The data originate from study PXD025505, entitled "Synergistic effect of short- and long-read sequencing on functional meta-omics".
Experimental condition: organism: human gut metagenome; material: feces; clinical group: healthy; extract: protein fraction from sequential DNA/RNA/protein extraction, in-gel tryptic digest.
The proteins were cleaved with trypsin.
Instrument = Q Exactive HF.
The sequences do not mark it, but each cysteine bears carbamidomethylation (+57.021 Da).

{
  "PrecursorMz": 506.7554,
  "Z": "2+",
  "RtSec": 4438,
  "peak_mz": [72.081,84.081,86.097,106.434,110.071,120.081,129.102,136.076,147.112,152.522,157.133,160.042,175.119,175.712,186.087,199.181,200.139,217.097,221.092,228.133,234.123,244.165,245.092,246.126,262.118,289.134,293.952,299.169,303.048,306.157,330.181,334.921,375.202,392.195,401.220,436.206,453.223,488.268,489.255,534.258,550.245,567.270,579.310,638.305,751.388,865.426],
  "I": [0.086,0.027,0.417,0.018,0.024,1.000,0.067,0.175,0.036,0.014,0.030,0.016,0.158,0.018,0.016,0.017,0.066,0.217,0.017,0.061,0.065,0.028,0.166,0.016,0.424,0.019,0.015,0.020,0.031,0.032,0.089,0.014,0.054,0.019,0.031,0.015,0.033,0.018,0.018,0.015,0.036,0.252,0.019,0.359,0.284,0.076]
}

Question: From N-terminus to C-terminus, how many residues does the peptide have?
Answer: It contains 8 residues.

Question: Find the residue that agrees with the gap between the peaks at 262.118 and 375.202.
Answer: A residue mass of 113.084, that of leucine or isoleucine (L/I), matches the observed gap of 113.084.

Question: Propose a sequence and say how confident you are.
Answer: FNLANFMR
Estimated confidence: 0.99
Also possible: none in contention

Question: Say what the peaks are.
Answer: 120.081 (Imm-F), 262.118 (b2), 86.097 (Imm-L/I), 638.305 (y5), 751.388 (y6), 567.270 (y4), 245.092 (b2-NH3), 175.119 (y1), 865.426 (y7), 200.139 (internal-NL-CO), 234.123 (a2), 228.133 (internal-NL), 375.202 (b3), 550.245 (y4-NH3), 453.223 (y3), 306.157 (y2), 299.169 (internal-NLA), 289.134 (y2-NH3), 186.087 (internal-AN), 436.206 (y3-NH3)